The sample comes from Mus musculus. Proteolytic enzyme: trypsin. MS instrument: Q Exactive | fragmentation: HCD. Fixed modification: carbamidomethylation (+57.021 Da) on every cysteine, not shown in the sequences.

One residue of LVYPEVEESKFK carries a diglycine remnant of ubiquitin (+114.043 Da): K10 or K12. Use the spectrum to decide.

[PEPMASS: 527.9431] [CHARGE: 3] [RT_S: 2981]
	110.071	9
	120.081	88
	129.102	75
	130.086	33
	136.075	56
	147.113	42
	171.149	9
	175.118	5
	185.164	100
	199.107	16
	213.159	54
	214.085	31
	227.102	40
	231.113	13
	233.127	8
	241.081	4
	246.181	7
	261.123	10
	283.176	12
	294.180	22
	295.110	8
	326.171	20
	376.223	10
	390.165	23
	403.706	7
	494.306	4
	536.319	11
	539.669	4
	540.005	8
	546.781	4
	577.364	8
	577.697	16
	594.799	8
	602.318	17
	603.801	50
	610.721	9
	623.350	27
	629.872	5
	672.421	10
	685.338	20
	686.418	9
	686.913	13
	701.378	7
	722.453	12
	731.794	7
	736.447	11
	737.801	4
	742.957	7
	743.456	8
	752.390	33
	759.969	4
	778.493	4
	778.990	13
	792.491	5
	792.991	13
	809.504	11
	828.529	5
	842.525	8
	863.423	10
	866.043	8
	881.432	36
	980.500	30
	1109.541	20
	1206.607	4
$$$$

Looking at y(1) at 147.113 and y(2) at 294.180, the match is with K10, not with K12. So it is K10: LVYPEVEESK(+114.04)FK.

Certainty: 0.99
Peaks accounted for: 147.11 is y(1); 294.18 is y(2); 536.32 is y(3); 623.35 is y(4); 752.39 is y(5); 881.43 is y(6); 980.50 is y(7); 1109.54 is y(8); 1206.61 is y(9); 603.80 is y(9)^2; 685.34 is y(10)^2; 213.16 is b(2); 376.22 is b(3); 602.32 is b(5); 701.38 is b(6); 129.10 is y(1)-H2O; 130.09 is y(1)-NH3; 863.42 is y(6)-H2O; 594.80 is y(9)-H2O^2; 185.16 is a(2); 199.11 is internal-PE-CO; 227.10 is internal-PE; 233.13 is internal-YP-CO; 261.12 is internal-YP; 326.17 is internal-PEV; 390.17 is internal-YPE; 120.08 is immonium F; 136.08 is immonium Y